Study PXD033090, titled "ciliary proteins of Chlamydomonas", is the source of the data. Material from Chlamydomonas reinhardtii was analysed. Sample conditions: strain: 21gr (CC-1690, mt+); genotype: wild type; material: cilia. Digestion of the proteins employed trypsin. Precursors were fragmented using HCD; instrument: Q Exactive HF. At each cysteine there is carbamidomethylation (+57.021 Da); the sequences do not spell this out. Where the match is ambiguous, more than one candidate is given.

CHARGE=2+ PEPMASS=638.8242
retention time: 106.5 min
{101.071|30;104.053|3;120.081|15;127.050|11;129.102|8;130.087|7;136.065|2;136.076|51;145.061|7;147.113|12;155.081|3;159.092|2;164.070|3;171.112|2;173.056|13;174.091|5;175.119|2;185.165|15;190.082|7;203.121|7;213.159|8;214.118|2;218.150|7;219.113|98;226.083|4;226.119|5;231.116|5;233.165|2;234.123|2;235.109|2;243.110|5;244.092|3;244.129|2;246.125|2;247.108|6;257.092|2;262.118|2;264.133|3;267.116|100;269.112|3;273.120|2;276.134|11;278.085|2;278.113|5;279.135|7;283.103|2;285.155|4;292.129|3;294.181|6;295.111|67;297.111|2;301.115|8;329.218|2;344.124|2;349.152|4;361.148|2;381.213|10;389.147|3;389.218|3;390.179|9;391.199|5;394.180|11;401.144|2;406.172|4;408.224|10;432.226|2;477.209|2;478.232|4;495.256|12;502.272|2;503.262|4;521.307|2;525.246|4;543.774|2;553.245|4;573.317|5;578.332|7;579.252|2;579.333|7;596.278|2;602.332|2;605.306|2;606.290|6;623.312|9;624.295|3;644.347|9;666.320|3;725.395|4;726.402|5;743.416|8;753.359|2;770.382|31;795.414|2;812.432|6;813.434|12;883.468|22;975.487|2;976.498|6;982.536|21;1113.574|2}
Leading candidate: YMVIFQNYAK 99%
Theoretical neutral mass: 1275.6322 Da
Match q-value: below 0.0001
Source protein: Dynein gamma chain, flagellar outer arm (ODA2, Q39575)
Residues: 540-549
Order not shown by the fragments: none
Fragment matches:
a2 267.116
b2 295.111
imm Y 136.076
y6 770.382
imm Q 101.071
y7 883.468
y8 982.536
imm F 120.081
internal VI-CO 185.165
y4 495.256
y1 147.113
b3 394.180
internal FQ 276.134
y3 381.213
internal FQN 390.179
y5 623.312
y1-H2O 129.102
internal VI 213.159
y2 218.150
internal MV-CO 203.121
y1-NH3 130.087
y5-NH3 606.290
internal QN 243.110
internal MV 231.116
internal NY 278.113
internal NYA 349.152
y4-NH3 478.232
internal QNY 406.172
internal IFQN 503.262
imm M 104.053
internal IFQ 389.218
y9 1113.574
y6-NH3 753.359
internal YA 235.109
internal QNYA 477.209
Likely co-fragmented peptide: GDQYSFGINFK (2+, m/z 638.31): b2 173.056, y2 294.181, b3 301.115, y3 408.224, y4 521.307, y5 578.332, y6 725.395, y7 812.432, y8 975.487